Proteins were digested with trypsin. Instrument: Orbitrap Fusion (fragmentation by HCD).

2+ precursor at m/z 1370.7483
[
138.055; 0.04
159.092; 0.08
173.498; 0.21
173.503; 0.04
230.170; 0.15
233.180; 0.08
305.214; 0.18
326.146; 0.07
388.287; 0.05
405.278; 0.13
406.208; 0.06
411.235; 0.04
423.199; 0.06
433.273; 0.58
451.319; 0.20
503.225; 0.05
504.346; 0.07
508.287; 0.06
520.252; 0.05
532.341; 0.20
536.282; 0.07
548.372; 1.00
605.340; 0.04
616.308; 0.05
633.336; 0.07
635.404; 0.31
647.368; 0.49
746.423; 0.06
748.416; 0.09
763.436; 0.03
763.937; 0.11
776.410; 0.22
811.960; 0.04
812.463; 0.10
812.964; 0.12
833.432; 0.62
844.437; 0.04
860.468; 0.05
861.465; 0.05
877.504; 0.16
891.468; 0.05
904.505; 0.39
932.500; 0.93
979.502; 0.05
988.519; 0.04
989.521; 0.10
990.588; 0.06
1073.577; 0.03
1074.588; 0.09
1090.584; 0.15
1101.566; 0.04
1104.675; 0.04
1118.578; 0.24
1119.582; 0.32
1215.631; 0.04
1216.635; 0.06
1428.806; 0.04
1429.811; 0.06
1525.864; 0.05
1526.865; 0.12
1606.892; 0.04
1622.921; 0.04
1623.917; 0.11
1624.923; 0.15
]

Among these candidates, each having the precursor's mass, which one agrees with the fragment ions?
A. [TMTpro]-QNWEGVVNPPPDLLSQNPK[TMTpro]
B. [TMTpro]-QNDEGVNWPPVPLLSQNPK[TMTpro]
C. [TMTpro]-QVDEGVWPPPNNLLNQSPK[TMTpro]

Pick C, [TMTpro]-QVDEGVWPPPNNLLNQSPK[TMTpro].

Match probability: 99%
Ions assigned: 548.372: y2+, 932.500: b6+, 833.432: b5+, 433.273: b1+, 647.368: b3+, 904.505: a6+, 1119.582: b7+ iso1, 635.404: y3+, 1118.578: b7+, 776.410: b4+, 532.341: b2+, 451.319: y1+, 305.214: whole tag, 877.504: y5+, 1090.584: a7+, 405.278: a1+, 748.416: a4+, 159.092: W immonium, 504.346: a2+, 536.282: int(PPNNL), 326.146: int(PNN), 633.336: int(PPPNNL), 406.208: int(PPPN), 423.199: int(PPNN), 1429.811: y10+ iso1, 990.588: y6+, 1216.635: b8+ iso1, 520.252: int(PPPNN), 1525.864: y11+, 1622.921: y12+, 1215.631: b8+, 1428.806: y10+, 811.960: y12++, 763.436: y11++